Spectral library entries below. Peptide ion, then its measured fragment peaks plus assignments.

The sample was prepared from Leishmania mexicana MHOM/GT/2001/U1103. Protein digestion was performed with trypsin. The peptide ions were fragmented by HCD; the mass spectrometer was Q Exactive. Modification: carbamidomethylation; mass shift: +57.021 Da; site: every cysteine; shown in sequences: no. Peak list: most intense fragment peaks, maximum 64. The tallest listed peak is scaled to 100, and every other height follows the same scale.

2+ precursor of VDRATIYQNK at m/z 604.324
1) 181.097 11
2) 194.692 6
3) 209.092 9
4) 216.097 7
5) 226.118 35
6) 230.586 9
7) 242.617 8
8) 244.130 17 y2-NH3
9) 261.155 40 y2
10) 272.035 8
11) 281.914 8
12) 292.128 12 internal YQ
13) 297.036 9
14) 337.151 12
15) 354.176 10 b3-NH3
16) 371.205 48 b3
17) 372.192 18 y3-NH3
18) 414.280 8
19) 473.877 9
20) 480.303 9
21) 515.294 14 a5
22) 525.279 10 b5-H2O
23) 540.285 15
24) 543.286 38 b5
25) 612.345 16
26) 628.380 68 a6
27) 656.374 100 b6
28) 701.622 10
29) 731.419 10
30) 791.438 58 a7
31) 819.433 99 b7
32) 836.461 31
33) 844.465 15
34) 919.506 59
35) 947.497 44 b8
36) 973.503 16
37) 1016.967 10
38) 1062.531 39
39) 1091.482 11
Confidence in the match: firm

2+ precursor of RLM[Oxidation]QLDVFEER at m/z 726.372
1) 183.150 8
2) 185.092 2
3) 197.128 6
4) 201.123 4
5) 205.064 2
6) 207.113 25
7) 215.139 6
8) 219.112 3
9) 225.171 15
10) 226.119 3
11) 235.108 3
12) 241.082 2
13) 242.197 9 a2
14) 244.165 2
15) 253.166 3 b2-NH3
16) 254.115 2
17) 259.092 3
18) 267.116 8
19) 269.123 6
20) 277.119 3
21) 283.141 2
22) 287.134 6 y2-NH3
23) 290.080 2
24) 304.128 2
25) 304.162 43 y2
26) 312.155 3
27) 398.169 3
28) 518.276 2
29) 565.280 2
30) 580.275 8 y4
31) 629.371 3
32) 651.842 9
33) 659.328 7
34) 677.338 2
35) 679.340 42 y5
36) 685.856 27
37) 692.374 17
38) 694.370 100 precursor-CH4SO 2+
39) 709.401 43 b6-CH4SO
40) 718.861 2
41) 773.396 10 b6
42) 794.372 6 y6
43) 808.465 10 b7-CH4SO
44) 872.460 9 b7
45) 907.449 6 y7
46) 909.393 3
47) 927.542 9
48) 955.538 6 b8-CH4SO
49) 969.502 3
50) 985.535 3
51) 1018.469 2
52) 1035.507 3 y8
53) 1039.551 2
54) 1056.600 14
55) 1084.587 18
56) 1118.541 11 y9-CH4SO
57) 1151.581 3
58) 1185.627 9
59) 1196.577 2
60) 1213.613 9 b10-CH4SO
61) 1218.555 8
62) 1219.582 3
63) 1231.648 10
64) 1232.619 2
Confidence in the match: firm

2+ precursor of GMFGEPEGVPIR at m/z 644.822
1) 183.149 2 internal PI-CO
2) 187.071 7 internal GE
3) 189.070 7 b2
4) 199.108 4 internal EP-CO
5) 201.123 1
6) 205.097 14 internal FG
7) 209.092 2 internal EP-H2O
8) 211.144 4 internal PI
9) 222.123 2
10) 226.118 1
11) 227.103 6 internal EP
12) 243.113 2
13) 244.093 4
14) 245.095 5
15) 251.122 1
16) 262.116 2
17) 262.140 4
18) 267.112 1
19) 272.125 4
20) 273.089 3
21) 273.134 2
22) 281.125 1
23) 284.124 7 internal GEP
24) 299.136 4
25) 301.130 2
26) 306.145 2
27) 325.221 4
28) 334.139 7 internal FGE
29) 336.138 1 b3
30) 346.141 1
31) 349.172 5
32) 355.198 6
33) 368.229 20 y3-NH3
34) 372.156 2
35) 376.133 2
36) 383.192 6 internal PEGV
37) 385.256 24 y3
38) 391.163 1
39) 393.158 1 b4
40) 401.184 1
41) 428.195 2
42) 446.203 6
43) 462.255 1
44) 484.321 2 y4
45) 541.345 31 y5
46) 655.308 7
47) 656.302 4
48) 670.389 10 y6
49) 733.374 3
50) 740.392 5
51) 749.431 4 y7-H2O
52) 750.423 2 y7-NH3
53) 767.441 100 y7
54) 769.390 4
55) 869.430 10
56) 878.474 2 y8-H2O
57) 896.478 7 y8
58) 897.432 18
59) 935.482 1
60) 936.491 1
61) 953.504 22 y9
62) 1035.500 1
63) 1100.570 8 y10
64) 1101.588 2
Confidence in the match: firm

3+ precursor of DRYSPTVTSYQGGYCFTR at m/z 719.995
1) 181.097 4
2) 189.087 5
3) 197.129 2
4) 200.103 4
5) 201.124 4
6) 215.139 2
7) 217.081 10
8) 223.108 6
9) 225.098 3
10) 243.133 2
11) 249.146 5
12) 255.109 2 b2-NH3
13) 271.176 15
14) 277.141 4
15) 285.119 2
16) 288.203 100
17) 290.132 7
18) 292.129 5
19) 312.155 8
20) 318.126 5
21) 320.125 15
22) 384.260 4
23) 386.203 6
24) 423.235 4 y3
25) 433.153 14
26) 433.210 8
27) 522.229 7 b4
28) 583.257 7
29) 584.270 4
30) 605.376 40
31) 702.309 12
32) 703.323 7
33) 711.897 5
34) 746.327 3 y5
35) 791.406 11 a7
36) 792.396 2
37) 793.421 5
38) 801.380 2 b7-H2O
39) 803.355 8 y6
40) 819.398 8 b7
41) 860.371 33 y7
42) 894.470 7
43) 971.410 8 y8-NH3
44) 979.476 5 a9
45) 981.500 13
46) 988.432 15 y8
47) 989.443 18 y8 M+1
48) 990.459 8 b9-NH3
49) 1007.476 6 b9
50) 1010.506 7
51) 1011.524 10
52) 1028.494 4
53) 1039.531 4
54) 1110.542 6
55) 1111.561 3
56) 1140.562 2
57) 1142.544 6
58) 1146.654 19
59) 1151.490 5 y9
60) 1223.622 4
61) 1237.685 4
62) 1239.541 4
63) 1283.715 8
64) 1339.577 2 y11
Confidence in the match: firm

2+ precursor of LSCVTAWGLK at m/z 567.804
1) 183.113 12 b2-H2O
2) 187.088 20
3) 189.088 25
4) 191.118 19
5) 201.123 46 b2
6) 213.033 13
7) 215.085 15
8) 217.082 14
9) 219.113 29
10) 220.075 12
11) 232.111 73
12) 234.124 20
13) 238.119 11
14) 244.109 33
15) 245.128 12
16) 246.156 91
17) 248.070 33
18) 252.135 28
19) 256.129 15
20) 258.123 11
21) 260.106 15
22) 260.196 26 y2
23) 270.146 15
24) 285.087 12
25) 289.133 18
26) 290.150 47
27) 294.180 24
28) 302.113 15
29) 315.145 25 internal AWG
30) 315.202 20
31) 317.218 73 y3
32) 343.143 64 b3-H2O
33) 361.151 12 b3
34) 361.222 47
35) 414.180 15
36) 416.192 33 internal TAWG
37) 430.170 13
38) 432.186 12
39) 457.244 13
40) 476.246 44
41) 494.258 16
42) 503.297 100 y4
43) 528.193 22
44) 528.280 12
45) 529.279 12
46) 547.263 20
47) 574.335 38 y5
48) 600.180 17
49) 607.289 21
50) 657.312 13
51) 658.292 17
52) 675.399 100
53) 703.376 13
54) 713.269 13
55) 721.334 12
56) 774.438 62 y7
57) 800.430 25
58) 818.384 17 b7
59) 845.426 64
60) 862.411 11
61) 934.477 38 y8
62) 992.502 20
63) 1003.501 11 y9-H2O
64) 1021.515 42 y9
Confidence in the match: firm